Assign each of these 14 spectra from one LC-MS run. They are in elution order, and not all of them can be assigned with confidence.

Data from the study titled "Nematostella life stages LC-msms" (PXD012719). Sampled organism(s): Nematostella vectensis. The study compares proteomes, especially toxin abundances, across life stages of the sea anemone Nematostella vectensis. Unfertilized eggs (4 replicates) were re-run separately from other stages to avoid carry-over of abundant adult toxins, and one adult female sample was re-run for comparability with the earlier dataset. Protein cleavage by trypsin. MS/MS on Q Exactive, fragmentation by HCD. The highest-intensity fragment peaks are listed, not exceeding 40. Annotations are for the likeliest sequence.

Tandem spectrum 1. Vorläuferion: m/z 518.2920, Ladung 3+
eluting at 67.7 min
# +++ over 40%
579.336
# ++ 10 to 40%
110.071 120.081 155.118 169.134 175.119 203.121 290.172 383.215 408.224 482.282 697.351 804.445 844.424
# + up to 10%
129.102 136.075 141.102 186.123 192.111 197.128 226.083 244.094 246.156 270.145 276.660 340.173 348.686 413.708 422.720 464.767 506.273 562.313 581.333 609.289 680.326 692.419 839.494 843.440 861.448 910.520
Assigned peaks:
175.119  y1+
246.156  y2+
383.215  y3+
192.111  y3++
482.282  y4+
579.336  y5+
290.172  y5++
692.419  y6+
839.494  y7+
910.520  y8+
861.448  b7+
562.313  y5-NH3+
226.083  b2-NH3+
697.351  b6-NH3+
348.686  b6-H2O++
843.440  b7-H2O+
844.424  b7-NH3+
169.134  int PV-CO
197.128  int PV
110.071  immonium H
120.081  immonium F
Ranked matches:
#1 QNITK[Carboxymethyl]AFLPVHAR [70%]
Observed mass: 1551.854 Da

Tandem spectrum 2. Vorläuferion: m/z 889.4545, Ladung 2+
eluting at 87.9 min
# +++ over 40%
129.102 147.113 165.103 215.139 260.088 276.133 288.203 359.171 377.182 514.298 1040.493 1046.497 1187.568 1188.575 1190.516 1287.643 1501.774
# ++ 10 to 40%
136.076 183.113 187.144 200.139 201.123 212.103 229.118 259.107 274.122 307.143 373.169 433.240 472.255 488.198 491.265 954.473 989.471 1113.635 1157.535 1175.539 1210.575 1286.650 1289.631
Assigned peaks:
147.113  y1+
433.240  y4+
1040.493  y10+
1187.568  y11+
1286.650  y12+
276.133  b2+
377.182  b3+
129.102  y1-H2O+
200.139  y2-H2O+
201.123  y2-NH3+
259.107  b2-NH3+
359.171  b3-H2O+
472.255  b4-H2O+
136.076  immonium Y
1188.575  y11+ M+1
1287.643  y12+ M+1
Ranked matches:
#1 FQTIVFSSQAYATNAK at M+2 [90%]
Formula: C81H122N20O25
Intensity explained: 49%
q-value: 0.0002
Species: Nematostella vectensis
Observed mass: 1776.894 Da (M+2 peak)
Residues whose order the peaks leave open: F1-Q2, S7-A12, T13-A15

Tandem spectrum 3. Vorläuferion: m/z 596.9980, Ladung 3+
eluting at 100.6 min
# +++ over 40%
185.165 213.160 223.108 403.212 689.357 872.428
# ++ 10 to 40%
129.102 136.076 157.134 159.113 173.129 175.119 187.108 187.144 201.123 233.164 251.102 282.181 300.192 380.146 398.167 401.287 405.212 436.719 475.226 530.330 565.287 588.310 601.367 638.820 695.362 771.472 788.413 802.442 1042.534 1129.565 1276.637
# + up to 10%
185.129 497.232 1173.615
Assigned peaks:
175.119  y1+
403.212  y3+
872.428  y7+
436.719  y7++
1042.534  y9+
1129.565  y10+
565.287  y10++
1276.637  y11+
638.820  y11++
695.362  y12++
788.413  y14++
213.160  b2+
300.192  b3+
282.181  b3-H2O+
185.165  a2+
159.113  int SV-CO
173.129  int LS-CO
187.108  int SV
201.123  int LS
405.212  int LFSG
Ranked matches:
#1 VLSVLFSGLPEKDPMR at M+1 [99%]
Formula: C81H134N20O23S
Intensity explained: 59%
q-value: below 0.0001
Species: Nematostella vectensis
Observed mass: 1787.972 Da (M+1 peak)
Residues whose order the peaks leave open: V1-L2, G8-L9, P10-D13, P14-M15

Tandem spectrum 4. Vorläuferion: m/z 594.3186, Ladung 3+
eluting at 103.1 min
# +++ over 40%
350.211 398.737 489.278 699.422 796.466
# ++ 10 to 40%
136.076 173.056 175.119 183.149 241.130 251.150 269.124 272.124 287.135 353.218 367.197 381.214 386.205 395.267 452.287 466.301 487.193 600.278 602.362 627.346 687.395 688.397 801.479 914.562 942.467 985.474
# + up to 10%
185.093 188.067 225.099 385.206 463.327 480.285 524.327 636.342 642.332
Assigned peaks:
175.119  y1+
489.278  y4+
602.362  y5+
699.422  y6+
350.211  y6++
796.466  y7+
398.737  y7++
188.067  b2+
287.135  b3+
386.205  b4+
636.342  b6+
985.474  b9+
269.124  b3-H2O+
225.099  int HS
251.150  int LH
487.193  int HSFD
Ranked matches:
#1 [Carbamyl]-GSVVLHSFDPPITNVR [85%]
Formula: C79H125N23O24
Intensity explained: 60%
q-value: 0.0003
Observed mass: 1779.934 Da
Residues whose order the peaks leave open: G1-S2, L5-H6, S7-D9, T13-V15

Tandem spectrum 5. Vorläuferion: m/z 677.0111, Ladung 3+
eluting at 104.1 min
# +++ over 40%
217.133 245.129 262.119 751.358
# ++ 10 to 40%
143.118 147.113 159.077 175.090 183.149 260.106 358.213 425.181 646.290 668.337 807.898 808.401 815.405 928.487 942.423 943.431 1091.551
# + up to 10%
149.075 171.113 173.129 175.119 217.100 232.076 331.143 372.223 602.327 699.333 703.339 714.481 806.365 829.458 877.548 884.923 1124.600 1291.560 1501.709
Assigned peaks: no assignments
Ranked matches: not identified
Observed mass: 2028.011 Da

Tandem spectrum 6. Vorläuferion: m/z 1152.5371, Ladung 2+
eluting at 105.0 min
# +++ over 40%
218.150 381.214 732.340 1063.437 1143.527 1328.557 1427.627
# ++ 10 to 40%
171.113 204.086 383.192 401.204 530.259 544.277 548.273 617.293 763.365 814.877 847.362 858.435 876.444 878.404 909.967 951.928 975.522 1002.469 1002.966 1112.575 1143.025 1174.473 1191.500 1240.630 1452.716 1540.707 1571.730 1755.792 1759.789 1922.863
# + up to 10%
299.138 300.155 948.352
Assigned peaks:
218.150  y2+
381.214  y3+
544.277  y4+
732.340  y6+
847.362  y7+
1063.437  y9+
1191.500  y10+
1328.557  y11+
1427.627  y12+
1540.707  y13+
1755.792  y15+
878.404  y15++
951.928  y16++
1002.469  y17++
171.113  b2+
300.155  b3+
401.204  b4+
548.273  b5+
763.365  b7+
876.444  b8+
975.522  b9+
1112.575  b10+
1240.630  b11+
1571.730  b14+
814.877  b15++
1759.789  b16+
1922.863  b17+
1174.473  y10-NH3+
383.192  b4-H2O+
530.259  b5-H2O+
617.293  b6-H2O+
858.435  b8-H2O+
1143.025  parent-H2O++
1143.527  parent-NH3++
1002.966  y17++ M+1
Ranked matches:
#1 GLETFSQIVHQSEDGMYYAK at M+1 [99%]
Formula: C102H151N25O34S
Intensity explained: 93%
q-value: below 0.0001
Species: Nematostella vectensis
Observed mass: 2303.060 Da (M+1 peak)
Residues whose order the peaks leave open: G1-L2, S6-Q7, S12-E13, A19-K20

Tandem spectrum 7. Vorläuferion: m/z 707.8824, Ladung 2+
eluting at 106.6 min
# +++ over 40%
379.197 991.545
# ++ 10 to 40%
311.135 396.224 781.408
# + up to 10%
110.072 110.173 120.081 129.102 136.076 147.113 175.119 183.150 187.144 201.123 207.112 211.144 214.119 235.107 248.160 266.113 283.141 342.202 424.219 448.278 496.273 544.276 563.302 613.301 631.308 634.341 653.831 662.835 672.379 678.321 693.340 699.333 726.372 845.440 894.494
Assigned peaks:
147.113  y1+
248.160  y2+
448.278  y4+
563.302  y5+
634.341  y6+
781.408  y7+
894.494  y8+
991.545  y9+
496.273  y9++
214.119  b2+
311.135  b3+
424.219  b4+
129.102  y1-H2O+
283.141  a3+
396.224  a4+
544.276  int PIFAD
631.308  int PIFADS
120.081  immonium F
Ranked matches:
#1 VNN[Ammonia-loss]IPIFADSITK [70%]
Observed mass: 1413.750 Da

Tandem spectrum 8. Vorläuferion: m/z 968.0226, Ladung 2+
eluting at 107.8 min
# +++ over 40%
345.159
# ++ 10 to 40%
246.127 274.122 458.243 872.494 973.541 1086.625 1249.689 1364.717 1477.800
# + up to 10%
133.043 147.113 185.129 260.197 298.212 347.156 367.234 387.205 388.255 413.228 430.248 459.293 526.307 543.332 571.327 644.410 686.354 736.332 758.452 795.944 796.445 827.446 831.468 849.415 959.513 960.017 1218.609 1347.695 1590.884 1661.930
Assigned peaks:
147.113  y1+
260.197  y2+
388.255  y3+
459.293  y4+
644.410  y5+
758.452  y6+
872.494  y7+
973.541  y8+
1086.625  y9+
1249.689  y10+
1364.717  y11+
1477.800  y12+
1590.884  y13+
795.944  y13++
1661.930  y14+
831.468  y14++
274.122  b2+
345.159  b3+
458.243  b4+
571.327  b5+
686.354  b6+
849.415  b7+
1347.695  y11-NH3+
133.043  a1+
246.127  a2+
430.248  a4+
543.332  a5+
959.513  parent-NH3++
185.129  int LA
298.212  int LAL
796.445  y13++ M+1
960.017  parent-NH3++ M+1
Ranked matches:
#1 C[Carbamidomethyl]LALLDYLTNNK[Carbamidomethyl]AQLK [90%]
Formula: C85H143N23O26S
Intensity explained: 93%
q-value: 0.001
Species: Nematostella vectensis
Observed mass: 1934.031 Da
Residues whose order the peaks leave open: C1-L2

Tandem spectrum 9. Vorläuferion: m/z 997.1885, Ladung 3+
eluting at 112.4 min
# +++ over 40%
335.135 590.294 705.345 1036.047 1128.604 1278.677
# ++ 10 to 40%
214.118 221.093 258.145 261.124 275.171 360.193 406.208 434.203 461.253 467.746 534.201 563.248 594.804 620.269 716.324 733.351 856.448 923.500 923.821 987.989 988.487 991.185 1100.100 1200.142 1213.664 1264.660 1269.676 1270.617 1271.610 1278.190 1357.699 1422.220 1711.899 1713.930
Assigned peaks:
275.171  y2+
461.253  y3+
590.294  y4+
594.804  y9++
1711.899  y14+
856.448  y14++
1036.047  y17++
1100.100  y18++
1128.604  y19++
1213.664  y21++
1278.190  y22++
923.500  y24+++
221.093  b2+
335.135  b3+
434.203  b4+
563.248  b5+
620.269  b6+
733.351  b7+
1200.142  b22++
1264.660  b23++
1357.699  b24++
258.145  y2-NH3+
1269.676  y22-NH3++
716.324  b7-NH3+
406.208  a4+
991.185  parent-NH3+++
214.118  int NV
261.124  int PY
360.193  int PYV
Ranked matches:
#1 GYNVEGIGKPYVPVVLDRDLVDEWQK at M+1 [99%]
Formula: C137H210N34O41
Intensity explained: 72%
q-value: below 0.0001
Species: Nematostella vectensis
Observed mass: 2988.544 Da (M+1 peak)
Residues whose order the peaks leave open: G1-Y2, P10-V12, P13-D17, R18-D22, Q25-K26

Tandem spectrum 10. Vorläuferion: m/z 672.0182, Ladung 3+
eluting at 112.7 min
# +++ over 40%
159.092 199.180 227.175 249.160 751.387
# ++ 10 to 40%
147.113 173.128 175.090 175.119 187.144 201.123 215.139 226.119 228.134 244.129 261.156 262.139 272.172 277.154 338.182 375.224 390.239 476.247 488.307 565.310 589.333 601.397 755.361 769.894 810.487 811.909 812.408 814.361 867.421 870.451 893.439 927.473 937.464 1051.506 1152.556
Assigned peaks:
175.119  y1+
338.182  y2+
565.310  y4+
751.387  y5+
937.464  y6+
1051.506  y7+
1152.556  y8+
755.361  y11++
811.909  y12++
893.439  y13++
227.175  b2+
390.239  b3+
199.180  a2+
228.134  int IN
244.129  int DK
249.160  int LY-CO
277.154  int LY
159.092  immonium W
812.408  y12++ M+1
Ranked matches:
#1 LLYINDKTNWWNLYR at M+2 [99%]
Formula: C96H138N24O24
Intensity explained: 61%
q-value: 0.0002
Species: Nematostella vectensis
Observed mass: 2013.033 Da (M+2 peak)
Residues whose order the peaks leave open: N5-K7, N12-L13

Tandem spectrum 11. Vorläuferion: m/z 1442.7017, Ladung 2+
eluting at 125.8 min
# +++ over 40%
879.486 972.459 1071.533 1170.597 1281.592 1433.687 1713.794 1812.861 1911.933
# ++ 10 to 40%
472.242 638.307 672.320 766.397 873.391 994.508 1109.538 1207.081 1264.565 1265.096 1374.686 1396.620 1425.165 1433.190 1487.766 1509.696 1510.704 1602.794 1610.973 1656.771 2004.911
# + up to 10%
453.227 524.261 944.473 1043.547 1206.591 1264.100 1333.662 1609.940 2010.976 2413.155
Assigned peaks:
453.227  y3+
524.261  y4+
638.307  y5+
766.397  y6+
879.486  y7+
994.508  y8+
1109.538  y9+
1281.592  y11+
1396.620  y12+
1509.696  y13+
1656.771  y14+
1713.794  y15+
1812.861  y16+
1911.933  y17+
2010.976  y18+
1206.591  y22++
1264.100  y23++
472.242  b4+
672.320  b6+
873.391  b8+
972.459  b9+
1071.533  b10+
1170.597  b11+
1374.686  b13+
1487.766  b14+
1602.794  b15+
2004.911  b19+
1264.565  y11-NH3+
2413.155  b23-H2O+
1207.081  b23-H2O++
944.473  a9+
1433.190  parent-H2O++
1433.687  parent-NH3++
1510.704  y13+ M+1
Ranked matches:
#1 KLDDAESNVVVGFLDGDDDLKNAFMR at M+1 [99%]
Formula: C124H195N33O44S
Intensity explained: 95%
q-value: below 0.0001
Species: Nematostella vectensis
Observed mass: 2883.389 Da (M+1 peak)
Residues whose order the peaks leave open: K1-D3, A5-E6, S7-N8, G16-D17, F24-R26

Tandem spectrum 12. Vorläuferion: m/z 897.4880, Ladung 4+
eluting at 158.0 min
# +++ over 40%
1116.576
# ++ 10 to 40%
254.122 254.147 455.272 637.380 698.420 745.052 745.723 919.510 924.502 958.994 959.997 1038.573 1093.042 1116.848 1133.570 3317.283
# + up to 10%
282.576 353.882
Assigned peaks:
698.420  y6+
924.502  y8+
1038.573  y9+
958.994  y18++
1116.576  y21++
254.147  b3-H2O+
455.272  int IPMI
Ranked matches:
#1 ASIPMILSLGVTGLPFAGADVGGFFKNPEPELLAR at M+2 [60%]
Observed mass: 3585.923 Da (M+2 peak)

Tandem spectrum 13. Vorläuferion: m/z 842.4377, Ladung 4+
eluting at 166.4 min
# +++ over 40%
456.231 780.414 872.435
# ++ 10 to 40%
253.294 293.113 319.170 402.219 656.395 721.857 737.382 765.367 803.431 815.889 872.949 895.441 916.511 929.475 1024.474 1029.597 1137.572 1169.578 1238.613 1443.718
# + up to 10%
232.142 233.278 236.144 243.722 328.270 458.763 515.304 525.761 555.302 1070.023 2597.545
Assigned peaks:
232.142  y2+
319.170  y3+
456.231  y4+
555.302  y5+
780.414  y7+
895.441  y8+
1024.474  y9+
1137.572  y10+
1238.613  y11+
721.857  y13++
765.367  y14++
815.889  y15++
872.435  y16++
656.395  b6+
803.431  b7+
402.219  b7++
916.511  b8+
458.763  b8++
1029.597  b9+
515.304  b9++
293.113  int YE
Ranked matches:
#1 SLKDLVM[Oxidation]LLYETSLLTSGFTLEDPQVHSGR at M+1 [99%]
Formula: C149H241N37O49S
Intensity explained: 79%
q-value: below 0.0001
Species: Nematostella vectensis
Observed mass: 3365.722 Da (M+1 peak)
Residues whose order the peaks leave open: S1-V6, Y10-L14, G18-F19, P24-Q25, G29-R30

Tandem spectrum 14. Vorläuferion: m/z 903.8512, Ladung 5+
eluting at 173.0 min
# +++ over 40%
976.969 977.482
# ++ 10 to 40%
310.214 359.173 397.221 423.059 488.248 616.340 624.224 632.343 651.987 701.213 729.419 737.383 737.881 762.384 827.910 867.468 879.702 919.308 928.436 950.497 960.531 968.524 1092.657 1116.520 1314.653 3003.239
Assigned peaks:
488.248  y4+
616.340  y5+
729.419  y6+
632.343  y11++
928.436  y16++
976.969  y17++
310.214  b3+
867.468  b9+
968.524  b10+
950.497  b10-H2O+
359.173  int PFN
397.221  int PLW
Ranked matches:
#1 VPLGVC[Carbamidomethyl]AGITPFNFPAMIPLWMFPMAMVC[Carbamidomethyl]GNTYVIKPSER at M+3 [50%]
#2 VPLGVC[Carbamidomethyl]AGITPFN[Deamidated]FPAMIPLWMFPMAMVC[Carbamidomethyl]GNTYVIKPSER at M+2 [5%]
Either deamidation, or the instrument picked a heavier isotope.
Observed mass: 4514.220 Da (M+3 peak)